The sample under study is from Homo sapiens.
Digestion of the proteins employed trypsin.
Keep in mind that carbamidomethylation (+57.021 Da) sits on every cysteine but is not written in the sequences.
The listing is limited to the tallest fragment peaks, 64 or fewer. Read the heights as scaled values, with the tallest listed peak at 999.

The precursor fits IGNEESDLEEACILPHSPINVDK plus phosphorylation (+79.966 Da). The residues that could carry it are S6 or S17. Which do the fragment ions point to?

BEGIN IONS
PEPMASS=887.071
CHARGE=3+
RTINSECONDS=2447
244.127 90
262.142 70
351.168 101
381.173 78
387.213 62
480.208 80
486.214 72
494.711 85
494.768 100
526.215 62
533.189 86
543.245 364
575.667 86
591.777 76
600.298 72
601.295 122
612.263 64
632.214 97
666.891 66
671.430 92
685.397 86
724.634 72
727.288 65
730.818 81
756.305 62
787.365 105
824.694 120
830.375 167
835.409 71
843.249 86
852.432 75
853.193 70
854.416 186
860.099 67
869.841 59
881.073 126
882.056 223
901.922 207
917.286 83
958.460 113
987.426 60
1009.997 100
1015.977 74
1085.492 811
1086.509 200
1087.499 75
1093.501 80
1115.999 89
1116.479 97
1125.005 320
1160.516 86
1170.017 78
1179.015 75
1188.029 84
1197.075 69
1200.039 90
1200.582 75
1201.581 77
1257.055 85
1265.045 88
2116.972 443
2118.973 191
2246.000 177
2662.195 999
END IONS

It is on S17, making the peptide IGNEESDLEEACILPHS[Phospho]PINVDK. With the modification on S17 there is a fit to y(10)++ at 600.298, y(9) at 1086.509 and b(10) at 1116.479; with it on S6 there is not.

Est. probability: 99%
Explained peaks: [(262.142, "y(2)"), (685.397, "y(6)"), (1086.509, "y(9)"), (600.298, "y(10)++"), (2116.972, "y(18)"), (2246.000, "y(19)"), (1188.029, "y(20)++"), (830.375, "y(21)+++"), (543.245, "b(5)"), (987.426, "b(9)"), (1116.479, "b(10)"), (1257.055, "b(22)++"), (244.127, "y(2)-H2O"), (486.214, "y(8)-H2O++"), (494.768, "y(9)-H3PO4++"), (591.777, "y(10)-NH3++"), (852.432, "y(15)-H3PO4++"), (1009.997, "y(18)-H3PO4++"), (1179.015, "y(20)-H2O++"), (1265.045, "y(22)-NH3++"), (526.215, "b(5)-NH3"), (612.263, "b(6)-H2O"), (727.288, "b(7)-H2O"), (854.416, "precursor-H3PO4+++"), (881.073, "precursor-H2O+++")]